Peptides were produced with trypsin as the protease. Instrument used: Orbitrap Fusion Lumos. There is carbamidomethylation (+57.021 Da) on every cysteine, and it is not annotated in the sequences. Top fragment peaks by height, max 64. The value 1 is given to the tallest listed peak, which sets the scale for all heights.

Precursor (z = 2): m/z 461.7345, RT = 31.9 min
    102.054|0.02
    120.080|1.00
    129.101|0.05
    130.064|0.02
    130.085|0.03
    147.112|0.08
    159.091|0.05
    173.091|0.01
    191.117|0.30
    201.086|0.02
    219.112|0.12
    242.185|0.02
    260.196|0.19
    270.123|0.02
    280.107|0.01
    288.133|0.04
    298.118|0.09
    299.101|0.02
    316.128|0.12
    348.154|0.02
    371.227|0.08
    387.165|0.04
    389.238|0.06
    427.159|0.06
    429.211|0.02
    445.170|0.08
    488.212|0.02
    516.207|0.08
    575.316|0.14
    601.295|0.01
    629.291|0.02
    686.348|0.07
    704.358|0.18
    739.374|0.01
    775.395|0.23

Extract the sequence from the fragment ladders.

The precursor ion at m/z 461.7345 carries charge 2+, so its neutral mass is 921.454 Da.

y series, C-terminal residue first, counted from water plus a proton (19.018):
y1 147.112: +128.094 = K
y2 260.196: +113.084 = L/I
y3 389.238: +129.042 = E
y4 575.316: +186.078 = W
y5 704.358: +129.042 = E
y6 775.395: +71.037 = A
Subtracting the last y ion from MH+: 147.07 = F

b ladder (N-terminus first), start = proton (1.007):
b2 219.112: +218.105 = a gap that could be A + F
b3 348.154: +129.042 = E

Record: peptide FAEWELK, matched; mass 921.460 Da, calculated. Caveat: nothing in these steps tells L from I.

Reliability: confident, 99%
Fragment ions:
  102.054 Imm-E
  120.080 Imm-F
  129.101 y1-H2O
  130.085 y1-NH3
  147.112 y1
  159.091 Imm-W
  173.091 internal-AE-CO
  191.117 a2
  201.086 internal-AE
  219.112 b2
  242.185 y2-H2O
  260.196 y2
  288.133 internal-EW-CO
  298.118 internal-EW-H2O
  316.128 internal-EW
  348.154 b3
  371.227 y3-H2O
  387.165 internal-AEW
  389.238 y3
  427.159 internal-EWE-H2O
  429.211 internal-WEL
  445.170 internal-EWE
  516.207 internal-AEWE
  575.316 y4
  686.348 y5-H2O
  704.358 y5
  775.395 y6